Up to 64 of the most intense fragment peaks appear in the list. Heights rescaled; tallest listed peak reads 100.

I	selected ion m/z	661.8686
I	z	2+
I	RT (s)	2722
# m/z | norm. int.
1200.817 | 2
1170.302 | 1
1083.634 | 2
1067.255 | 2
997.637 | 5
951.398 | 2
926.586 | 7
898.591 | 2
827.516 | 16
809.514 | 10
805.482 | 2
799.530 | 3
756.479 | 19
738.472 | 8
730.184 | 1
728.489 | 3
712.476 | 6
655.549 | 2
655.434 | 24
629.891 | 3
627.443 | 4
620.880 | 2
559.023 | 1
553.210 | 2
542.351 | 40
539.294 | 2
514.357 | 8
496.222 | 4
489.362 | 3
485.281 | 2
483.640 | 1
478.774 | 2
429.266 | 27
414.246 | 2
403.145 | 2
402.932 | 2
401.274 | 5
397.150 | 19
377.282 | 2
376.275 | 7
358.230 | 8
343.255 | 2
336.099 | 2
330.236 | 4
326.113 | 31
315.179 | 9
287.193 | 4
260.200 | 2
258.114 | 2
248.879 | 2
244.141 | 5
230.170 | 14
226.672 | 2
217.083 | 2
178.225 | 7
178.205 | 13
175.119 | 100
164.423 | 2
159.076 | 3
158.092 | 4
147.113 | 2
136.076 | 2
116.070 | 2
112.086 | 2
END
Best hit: [TMT6plex]-GAALITAVAC[Trioxidation]R (90%)
Elemental formula: C52[13C]4H100N15[15N]O18S | Calculated mass: 1321.7227 Da | Mass error: -0.0 ppm | Explained intensity: 78% | Bond coverage: 10 of 10 | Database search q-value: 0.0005
Fragment annotation: y1 (175.12); b4 (542.35); y2 (326.11); b3 (429.27); b5 (655.43); y3 (397.15); b6 (756.48); b7 (827.52); whole tag (230.17); b7-H2O (809.51); b2 (358.23); b6-H2O (738.47); a4 (514.36); b8 (926.59); b9 (997.64); a3 (401.27); a2 (330.24); y4 (496.22); a5 (627.44); y1-NH3 (158.09); b1 (287.19); a6 (728.49); a7 (799.53); Imm-R-NH3 (112.09); a8 (898.59)

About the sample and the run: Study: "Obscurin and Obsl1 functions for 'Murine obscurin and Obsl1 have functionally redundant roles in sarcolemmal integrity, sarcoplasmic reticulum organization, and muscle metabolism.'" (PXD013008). The sample was obtained from Mus musculus. Conditions of this sample: run type: fraction series; material: tibialis anterior muscle. Protease for the digest: trypsin. Fragment spectra were generated by HCD and measured on LTQ Orbitrap Elite.